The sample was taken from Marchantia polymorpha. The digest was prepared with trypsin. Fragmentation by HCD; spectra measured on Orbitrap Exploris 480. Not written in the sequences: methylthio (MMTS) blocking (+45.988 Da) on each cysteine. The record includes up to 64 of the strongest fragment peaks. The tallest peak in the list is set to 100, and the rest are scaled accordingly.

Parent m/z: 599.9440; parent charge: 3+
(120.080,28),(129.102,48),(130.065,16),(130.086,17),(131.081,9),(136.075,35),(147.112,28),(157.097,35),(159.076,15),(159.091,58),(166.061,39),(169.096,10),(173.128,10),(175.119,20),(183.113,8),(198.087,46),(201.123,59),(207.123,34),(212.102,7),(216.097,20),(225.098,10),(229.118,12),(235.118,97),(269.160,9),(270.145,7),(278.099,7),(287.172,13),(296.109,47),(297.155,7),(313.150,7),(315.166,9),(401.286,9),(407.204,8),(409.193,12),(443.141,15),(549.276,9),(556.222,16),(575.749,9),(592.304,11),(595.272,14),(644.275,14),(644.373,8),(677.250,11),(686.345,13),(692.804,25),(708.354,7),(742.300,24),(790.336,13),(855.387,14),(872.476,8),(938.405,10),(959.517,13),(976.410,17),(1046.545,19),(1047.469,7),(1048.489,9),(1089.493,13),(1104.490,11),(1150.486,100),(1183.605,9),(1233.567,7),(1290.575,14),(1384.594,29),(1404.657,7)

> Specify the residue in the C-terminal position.
The residue is lysine (K).

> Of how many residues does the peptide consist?
Peptide length = 16 residues.

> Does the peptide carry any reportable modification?
The answer is no.

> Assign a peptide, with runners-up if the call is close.
VGSAVPHPDDDIWICK [almost certain]

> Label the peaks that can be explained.
a2 at 129.102; y1-NH3 at 130.086; y1 at 147.112; b2 at 157.097; imm. W at 159.091; internal-GSA-H2O at 198.087; internal-GSA at 216.097; y2-H2O at 278.099; a4 at 287.172; y2 at 296.109; b4-H2O at 297.155; b4 at 315.166; y3 at 409.193; internal-PDDD at 443.141; internal-PDDDI at 556.222; y9++ at 575.749; y4 at 595.272; y10++ at 644.275; internal-PHPDDD at 677.250; y11++ at 692.804; y5 at 708.354; internal-PDDDIW at 742.300; y7 at 938.405; y9 at 1150.486; y11 at 1384.594

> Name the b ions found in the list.
b2 and b4.